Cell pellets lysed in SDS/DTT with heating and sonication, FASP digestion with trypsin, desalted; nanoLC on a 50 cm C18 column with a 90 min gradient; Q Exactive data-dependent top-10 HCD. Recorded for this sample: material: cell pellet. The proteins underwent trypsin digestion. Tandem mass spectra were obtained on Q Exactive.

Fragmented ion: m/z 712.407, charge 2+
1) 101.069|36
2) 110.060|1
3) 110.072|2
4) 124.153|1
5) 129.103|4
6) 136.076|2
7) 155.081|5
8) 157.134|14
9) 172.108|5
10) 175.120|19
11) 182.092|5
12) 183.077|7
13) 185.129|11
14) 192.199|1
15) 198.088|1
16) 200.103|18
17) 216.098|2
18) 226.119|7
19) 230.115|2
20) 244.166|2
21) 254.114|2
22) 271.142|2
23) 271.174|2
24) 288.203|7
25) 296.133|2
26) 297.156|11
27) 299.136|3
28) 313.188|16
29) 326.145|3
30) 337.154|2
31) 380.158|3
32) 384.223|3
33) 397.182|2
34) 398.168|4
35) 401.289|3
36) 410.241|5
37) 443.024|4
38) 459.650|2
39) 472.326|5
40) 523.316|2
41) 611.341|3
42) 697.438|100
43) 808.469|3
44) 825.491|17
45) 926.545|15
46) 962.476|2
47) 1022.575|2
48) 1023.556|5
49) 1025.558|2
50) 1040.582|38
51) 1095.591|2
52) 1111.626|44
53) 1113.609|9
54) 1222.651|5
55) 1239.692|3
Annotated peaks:
697.438	y6
1111.626	y10
1040.582	y9
175.120	y1
200.103	int. AQ
825.491	y7
313.188	b3
926.545	y8
157.134	a2
297.156	int. PQA
185.129	b2
288.203	y2
226.119	int. QP
172.108	int. AQ-CO
410.241	int. PQAI
1023.556	y9-NH3
472.326	y4
1222.651	y11-NH3
808.469	y7-NH3
401.289	y3
384.223	b4
611.341	y11-H2O²⁺
1239.692	y11
1022.575	y9-H2O
216.098	int. NT
271.174	y2-NH3
271.142	int. AQA
230.115	int. TQ
198.088	int. NT-H2O
Candidate peptides:
- LAQANTQPQAILR: 99%
PTMs: none; Bonds covered: 10 of 12; Protein match: Flagellin (flaB, A0A0B7GXE1); Position in protein: 270-282; Precursor neutral mass: 1422.799 Da